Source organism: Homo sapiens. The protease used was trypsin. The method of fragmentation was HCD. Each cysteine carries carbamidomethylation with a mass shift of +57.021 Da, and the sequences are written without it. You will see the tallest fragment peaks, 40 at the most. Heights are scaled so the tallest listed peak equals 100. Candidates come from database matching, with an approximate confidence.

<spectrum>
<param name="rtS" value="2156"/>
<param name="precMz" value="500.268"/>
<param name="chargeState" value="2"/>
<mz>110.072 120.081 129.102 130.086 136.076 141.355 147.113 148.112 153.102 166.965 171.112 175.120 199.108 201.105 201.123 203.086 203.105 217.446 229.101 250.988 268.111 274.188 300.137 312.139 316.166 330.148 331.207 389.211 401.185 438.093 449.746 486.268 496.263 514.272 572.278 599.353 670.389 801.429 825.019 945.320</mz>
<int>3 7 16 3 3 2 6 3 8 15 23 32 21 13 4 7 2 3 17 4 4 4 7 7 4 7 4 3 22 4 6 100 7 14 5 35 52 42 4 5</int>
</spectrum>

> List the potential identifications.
{"TPMALPVDR": "secure, 99%"}

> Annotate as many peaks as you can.
y1: 175.12
y3: 389.21
y4: 486.27
y5: 599.35
y6: 670.39
y7: 801.43
y8(2+): 449.75
b2: 199.11
b3: 330.15
b4: 401.19
b5: 514.27
b3-H2O: 312.14
b5-H2O: 496.26
a2: 171.11
int(PM-CO): 201.11
int(MA): 203.09
int(PM): 229.10
int(PMA): 300.14
int(MAL): 316.17

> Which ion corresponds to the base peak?
For m/z 486.268, the assignment is y4: the last 4 residues (PVDR), charge 1+.

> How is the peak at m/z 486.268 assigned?
Ion: y4. m/z: 486.268. Corresponds to the last 4 residues (PVDR), charge 1+.